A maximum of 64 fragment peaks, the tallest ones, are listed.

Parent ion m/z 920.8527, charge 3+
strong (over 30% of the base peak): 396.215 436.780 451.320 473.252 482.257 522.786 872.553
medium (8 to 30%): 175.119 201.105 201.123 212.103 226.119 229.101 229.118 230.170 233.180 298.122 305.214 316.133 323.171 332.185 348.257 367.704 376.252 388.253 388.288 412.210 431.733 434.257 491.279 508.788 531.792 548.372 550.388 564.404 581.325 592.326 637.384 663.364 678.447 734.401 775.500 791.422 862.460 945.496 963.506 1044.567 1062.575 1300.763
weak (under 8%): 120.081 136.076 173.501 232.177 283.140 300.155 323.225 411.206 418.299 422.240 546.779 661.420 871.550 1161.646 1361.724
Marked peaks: 451.320 y1, 550.388 y2, 678.447 y3, 775.500 y4, 388.253 y4²⁺, 872.553 y5, 436.780 y5²⁺, 1300.763 y9, 592.326 b3, 663.364 b4, 734.401 b5, 791.422 b6, 862.460 b7, 963.506 b8, 1062.575 b9, 1161.646 b10, 1361.724 b12, 661.420 y3-NH3, 945.496 b8-H2O, 1044.567 b9-H2O, 298.122 PMS-H2O internal, 300.155 VEA internal, 316.133 PMS internal, 323.171 PPQ internal, 422.240 PPQV internal, 305.214 tag ion
Suggested sequence: [+304.2071]-GTEAAGATVVEAVPMSLPPQVK[+304.2071]
Conf.: 99%
Modifications: a TMTpro tag on the N-terminus and a TMTpro tag on K22; Chemical formula: C110[13C]14H208N26[15N]4O37S; Bonds covered: 15 of 21; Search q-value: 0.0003

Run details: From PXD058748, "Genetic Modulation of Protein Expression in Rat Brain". Sampled organism(s): Rattus norvegicus. Conditions of this sample: material: whole brain. Protease: trypsin. Peptides were fragmented with HCD and the spectra were recorded on Orbitrap Fusion.